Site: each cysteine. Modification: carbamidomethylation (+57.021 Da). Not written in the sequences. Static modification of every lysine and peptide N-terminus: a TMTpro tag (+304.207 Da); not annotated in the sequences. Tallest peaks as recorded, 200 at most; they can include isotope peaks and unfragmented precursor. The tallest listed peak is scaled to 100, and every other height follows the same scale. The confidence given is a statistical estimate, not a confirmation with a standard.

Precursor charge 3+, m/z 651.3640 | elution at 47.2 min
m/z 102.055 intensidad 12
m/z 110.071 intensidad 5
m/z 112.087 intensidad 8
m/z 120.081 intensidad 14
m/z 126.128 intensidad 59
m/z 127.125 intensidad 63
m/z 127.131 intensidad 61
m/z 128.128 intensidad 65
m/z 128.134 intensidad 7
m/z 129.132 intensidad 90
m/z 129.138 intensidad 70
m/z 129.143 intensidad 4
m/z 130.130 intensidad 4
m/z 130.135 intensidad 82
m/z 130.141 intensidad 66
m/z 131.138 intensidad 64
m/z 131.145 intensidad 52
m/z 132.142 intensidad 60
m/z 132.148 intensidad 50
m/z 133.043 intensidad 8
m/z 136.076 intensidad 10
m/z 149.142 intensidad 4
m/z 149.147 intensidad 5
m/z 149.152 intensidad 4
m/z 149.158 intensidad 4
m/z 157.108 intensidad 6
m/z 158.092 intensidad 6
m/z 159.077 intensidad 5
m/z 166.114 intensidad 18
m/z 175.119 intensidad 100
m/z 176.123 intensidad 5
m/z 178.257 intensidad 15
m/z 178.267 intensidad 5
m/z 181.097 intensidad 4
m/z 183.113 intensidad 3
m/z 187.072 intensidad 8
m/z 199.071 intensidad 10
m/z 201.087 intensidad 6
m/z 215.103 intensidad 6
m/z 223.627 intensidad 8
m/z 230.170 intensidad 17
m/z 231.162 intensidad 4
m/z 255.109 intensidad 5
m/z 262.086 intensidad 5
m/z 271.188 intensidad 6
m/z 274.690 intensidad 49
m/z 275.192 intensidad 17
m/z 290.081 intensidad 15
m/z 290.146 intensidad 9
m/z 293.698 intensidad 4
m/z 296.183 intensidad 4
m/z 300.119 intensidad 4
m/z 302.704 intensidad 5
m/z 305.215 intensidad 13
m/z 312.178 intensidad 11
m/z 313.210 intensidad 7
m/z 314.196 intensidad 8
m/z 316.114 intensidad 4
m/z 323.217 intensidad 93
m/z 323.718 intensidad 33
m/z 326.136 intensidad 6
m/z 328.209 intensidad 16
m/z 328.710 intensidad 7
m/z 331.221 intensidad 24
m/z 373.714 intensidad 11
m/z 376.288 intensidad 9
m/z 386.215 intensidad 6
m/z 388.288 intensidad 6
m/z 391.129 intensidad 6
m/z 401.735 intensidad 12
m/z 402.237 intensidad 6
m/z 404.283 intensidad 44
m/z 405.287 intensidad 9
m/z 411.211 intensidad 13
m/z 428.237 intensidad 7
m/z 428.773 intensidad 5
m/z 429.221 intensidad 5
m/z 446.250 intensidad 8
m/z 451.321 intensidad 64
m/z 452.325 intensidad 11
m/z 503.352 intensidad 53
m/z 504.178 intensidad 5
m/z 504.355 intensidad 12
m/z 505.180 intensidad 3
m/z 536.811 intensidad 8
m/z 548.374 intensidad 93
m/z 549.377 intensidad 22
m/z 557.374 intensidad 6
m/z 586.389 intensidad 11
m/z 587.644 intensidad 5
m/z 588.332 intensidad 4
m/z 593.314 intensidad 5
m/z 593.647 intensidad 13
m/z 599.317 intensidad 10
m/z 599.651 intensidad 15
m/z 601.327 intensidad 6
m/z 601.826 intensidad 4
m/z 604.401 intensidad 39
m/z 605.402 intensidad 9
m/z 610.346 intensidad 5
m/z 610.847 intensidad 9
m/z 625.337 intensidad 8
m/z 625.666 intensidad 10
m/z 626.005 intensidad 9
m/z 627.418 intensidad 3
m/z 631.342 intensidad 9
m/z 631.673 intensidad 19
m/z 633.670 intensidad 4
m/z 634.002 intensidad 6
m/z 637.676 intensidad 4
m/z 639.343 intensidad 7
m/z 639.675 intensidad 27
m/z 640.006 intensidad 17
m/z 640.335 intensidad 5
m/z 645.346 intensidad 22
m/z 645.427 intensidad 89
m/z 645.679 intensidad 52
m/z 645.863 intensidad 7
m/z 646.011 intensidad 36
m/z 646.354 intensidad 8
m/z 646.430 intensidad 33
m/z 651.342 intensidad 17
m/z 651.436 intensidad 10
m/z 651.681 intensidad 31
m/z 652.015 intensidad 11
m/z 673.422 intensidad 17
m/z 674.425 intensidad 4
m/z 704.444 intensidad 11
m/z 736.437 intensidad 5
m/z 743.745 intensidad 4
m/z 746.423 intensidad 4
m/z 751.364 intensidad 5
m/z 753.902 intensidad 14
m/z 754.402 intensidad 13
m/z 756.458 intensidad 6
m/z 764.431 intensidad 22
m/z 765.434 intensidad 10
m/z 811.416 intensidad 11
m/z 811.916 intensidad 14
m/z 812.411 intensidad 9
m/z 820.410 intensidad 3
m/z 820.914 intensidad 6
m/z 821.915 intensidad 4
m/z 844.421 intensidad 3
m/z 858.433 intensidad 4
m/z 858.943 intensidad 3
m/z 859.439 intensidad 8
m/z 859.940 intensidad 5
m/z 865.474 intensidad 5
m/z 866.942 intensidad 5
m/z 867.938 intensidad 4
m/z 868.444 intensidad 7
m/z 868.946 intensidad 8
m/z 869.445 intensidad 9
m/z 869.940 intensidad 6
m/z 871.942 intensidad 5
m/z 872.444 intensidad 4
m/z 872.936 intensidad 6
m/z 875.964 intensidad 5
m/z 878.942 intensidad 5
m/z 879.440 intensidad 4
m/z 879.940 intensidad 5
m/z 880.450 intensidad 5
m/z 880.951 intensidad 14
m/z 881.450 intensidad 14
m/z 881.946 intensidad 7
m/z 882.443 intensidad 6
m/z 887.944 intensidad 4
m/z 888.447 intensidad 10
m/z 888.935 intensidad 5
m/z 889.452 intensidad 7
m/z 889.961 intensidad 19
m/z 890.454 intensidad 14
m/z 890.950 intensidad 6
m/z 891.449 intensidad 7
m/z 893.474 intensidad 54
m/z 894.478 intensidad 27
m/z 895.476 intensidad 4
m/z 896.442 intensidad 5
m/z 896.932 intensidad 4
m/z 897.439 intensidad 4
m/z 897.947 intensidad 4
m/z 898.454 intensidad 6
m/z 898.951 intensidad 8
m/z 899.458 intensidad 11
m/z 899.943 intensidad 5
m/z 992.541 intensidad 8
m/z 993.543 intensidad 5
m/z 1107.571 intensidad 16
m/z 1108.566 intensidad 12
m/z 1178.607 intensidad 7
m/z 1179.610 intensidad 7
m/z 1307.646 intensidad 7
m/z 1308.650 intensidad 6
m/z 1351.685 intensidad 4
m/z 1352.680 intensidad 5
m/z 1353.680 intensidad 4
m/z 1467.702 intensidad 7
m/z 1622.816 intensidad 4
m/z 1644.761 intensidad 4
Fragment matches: 451.321 = y1; 548.374 = y2; 274.690 = y2 2+; 645.427 = y3; 323.217 = y3 2+; 404.283 = b1; 503.352 = b2; 604.401 = b3; 764.431 = b4; 893.474 = b5; 992.541 = b6; 1107.571 = b7; 1178.607 = b8; 1307.646 = b9; 627.418 = y3-H2O; 756.458 = y4-H2O; 586.389 = b3-H2O; 746.423 = b4-H2O; 376.288 = a1; 736.437 = a4; 865.474 = a5; 645.679 = prec-NH3 3+; 159.077 = int(DA-CO); 187.072 = int(DA); 201.087 = int(AE); 215.103 = int(VD); 262.086 = int(TC); 290.081 = int(CE); 316.114 = int(DAE); 391.129 = int(TCE); 504.178 = int(CEVD); 102.055 = Imm-E; 133.043 = Imm-C(cam); 305.215 = cleaved tag; 126.128 = reporter; 127.125 = reporter; 127.131 = reporter; 128.128 = reporter; 128.134 = reporter; 129.132 = reporter; 129.138 = reporter; 129.143 = reporter; 130.130 = reporter; 130.135 = reporter; 130.141 = reporter; 131.138 = reporter; 131.145 = reporter; 132.142 = reporter; 132.148 = reporter; 275.192 = y2 2+ M+1; 323.718 = y3 2+ M+1; 405.287 = b1 M+1; 452.325 = y1 M+1; 504.355 = b2 M+1; 505.180 = int(CEVD) M+1; 549.377 = y2 M+1; 605.402 = b3 M+1; 646.011 = prec-NH3 3+ M+1; 765.434 = b4 M+1; 894.478 = b5 M+1; 895.476 = b5 M+2; 993.543 = b6 M+1; 1108.566 = b7 M+1; 1179.610 = b8 M+1; 1308.650 = b9 M+1
Best hit: VVTCEVDAEPPK (0.99)
Modified residues: only the fixed ones
Elemental formula: C73[13C]14H144N16[15N]4O27S
Calculated mass: 1951.0582 Da
Precursor error: +6.1 ppm
Share of listed intensity explained: 60%
Bond coverage: 11 of 11
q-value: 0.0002
Protein match: Catechol O-methyltransferase domain-containing protein 1 (Comtd1, Q8BIG7)
Location: 130-141
Order not shown by the fragments: none

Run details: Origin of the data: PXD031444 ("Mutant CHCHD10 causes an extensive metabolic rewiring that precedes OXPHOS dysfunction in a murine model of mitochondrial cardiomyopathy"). The sample was sourced from Mus musculus. Recorded for this sample: material: heart. Proteolysis: trypsin. The fragmentation method was HCD, and the measurements were made on Orbitrap Fusion Lumos.